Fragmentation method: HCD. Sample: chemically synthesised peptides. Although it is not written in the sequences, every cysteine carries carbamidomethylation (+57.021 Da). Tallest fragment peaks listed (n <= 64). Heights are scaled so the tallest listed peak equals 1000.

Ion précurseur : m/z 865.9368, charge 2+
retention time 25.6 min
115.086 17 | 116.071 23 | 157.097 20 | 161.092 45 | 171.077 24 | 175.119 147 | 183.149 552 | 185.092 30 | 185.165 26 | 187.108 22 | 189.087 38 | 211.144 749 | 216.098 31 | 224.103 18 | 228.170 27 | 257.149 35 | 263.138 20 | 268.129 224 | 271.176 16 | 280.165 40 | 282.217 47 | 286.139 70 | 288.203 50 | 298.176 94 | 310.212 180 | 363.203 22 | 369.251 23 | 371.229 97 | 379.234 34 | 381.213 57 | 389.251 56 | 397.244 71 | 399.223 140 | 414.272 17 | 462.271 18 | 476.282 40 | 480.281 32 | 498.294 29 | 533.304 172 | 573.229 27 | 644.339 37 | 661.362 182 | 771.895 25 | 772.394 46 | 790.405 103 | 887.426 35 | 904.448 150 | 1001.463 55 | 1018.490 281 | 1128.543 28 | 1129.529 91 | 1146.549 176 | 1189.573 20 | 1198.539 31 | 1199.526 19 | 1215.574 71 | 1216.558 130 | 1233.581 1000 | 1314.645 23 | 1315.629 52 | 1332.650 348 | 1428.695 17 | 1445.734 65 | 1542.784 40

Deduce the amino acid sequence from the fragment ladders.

At charge 2+, a precursor m/z of 865.9368 gives a neutral mass of 1729.859 Da.

Reading the y ions from the C-terminus, with water plus a proton (19.018) as the start:
y1 175.119: +156.101 = R
y2 288.203: +113.084 = L/I
y3 389.251: +101.048 = T
y4 476.282: +87.031 = S
y5 533.304: +57.022 = G
y6 661.362: +128.058 = Q
y7 790.405: +129.043 = E
y8 904.448: +114.043 = N
y9 1018.490: +114.042 = N
y10 1146.549: +128.059 = Q
y11 1233.581: +87.032 = S
y12 1332.650: +99.069 = V
y13 1445.734: +113.084 = L/I
y14 1542.784: +97.050 = P
MH+ - last y ion: 188.08 = a gap that could be S + T

b-ion series, N-terminus onward, starting at 1.007 (a proton):
b2 189.087: +188.080 = a gap that could be G + M, or S + T
b3 286.139: +97.052 = P
b4 399.223: +113.084 = L/I
b5 498.294: +99.071 = V

Result: {188.080}PLVSQNNEQGSTLR, incomplete where a mass is shown. Read L as L or I.

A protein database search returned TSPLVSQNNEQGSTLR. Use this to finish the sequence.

TS accounts for the 188.080 gap (calc. 188.080).
Calculated mass 1729.859 Da; observed 1729.859 Da.

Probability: 0.99
Fragment annotation:
* 175.119 = y1
* 288.203 = y2
* 389.251 = y3
* 476.282 = y4
* 533.304 = y5
* 661.362 = y6
* 790.405 = y7
* 904.448 = y8
* 1018.490 = y9
* 1146.549 = y10
* 1233.581 = y11
* 1332.650 = y12
* 1445.734 = y13
* 1542.784 = y14
* 771.895 = y14^2+
* 189.087 = b2
* 286.139 = b3
* 399.223 = b4
* 498.294 = b5
* 271.176 = y2-17
* 644.339 = y6-17
* 772.394 = y7-18
* 887.426 = y8-17
* 1001.463 = y9-17
* 1128.543 = y10-18
* 1129.529 = y10-17
* 1215.574 = y11-18
* 1216.558 = y11-17
* 1314.645 = y12-18
* 1315.629 = y12-17
* 1428.695 = y13-17
* 171.077 = b2-18
* 268.129 = b3-18
* 381.213 = b4-18
* 480.281 = b5-18
* 161.092 = a2
* 371.229 = a4
* 157.097 = internal-SP-28
* 183.149 = internal-PL-28
* 185.092 = internal-SP
* 187.108 = internal-VS
* 211.144 = internal-PL
* 216.098 = internal-SQ
* 280.165 = internal-SPL-18
* 298.176 = internal-SPL
* 310.212 = internal-PLV
* 397.244 = internal-SPLV